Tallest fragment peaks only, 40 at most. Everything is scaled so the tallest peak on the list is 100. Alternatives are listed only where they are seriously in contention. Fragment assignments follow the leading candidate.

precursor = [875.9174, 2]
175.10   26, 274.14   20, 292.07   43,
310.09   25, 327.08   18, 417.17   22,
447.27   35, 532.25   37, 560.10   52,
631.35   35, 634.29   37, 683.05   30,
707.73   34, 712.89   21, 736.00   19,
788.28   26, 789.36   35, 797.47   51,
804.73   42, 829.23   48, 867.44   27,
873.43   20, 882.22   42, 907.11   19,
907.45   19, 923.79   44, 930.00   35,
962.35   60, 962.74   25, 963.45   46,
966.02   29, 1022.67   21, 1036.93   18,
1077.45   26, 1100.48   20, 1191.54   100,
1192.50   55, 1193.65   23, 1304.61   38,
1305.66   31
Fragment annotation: {"y1": 175.10, "y2": 274.14, "b3-H2O": 292.07, "b3": 310.09, "y3-NH3": 417.17, "b4": 447.27, "a5": 532.25, "b5": 560.10, "y5": 634.29, "b7": 789.36, "y8": 962.35, "y9": 1077.45, "b10-NH3": 1100.48, "y10": 1191.54, "y10 M+1": 1192.50, "y11": 1304.61, "y11 M+1": 1305.66}
Best hit: HGDHLNDQTVSLC[+57.0215]VR [0.99]
Mods: carbamidomethylation on C13
Formula: C71H115N25O25S
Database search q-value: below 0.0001
Residues the ladder does not order: H1-D3, Q8-V10, S11-C13

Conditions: The sample comes from Trichodesmium erythraeum IMS101. Proteins were cut into peptides with trypsin. Instrument used: Orbitrap Fusion. MS2 resolution: low (0.5 m/z tolerance).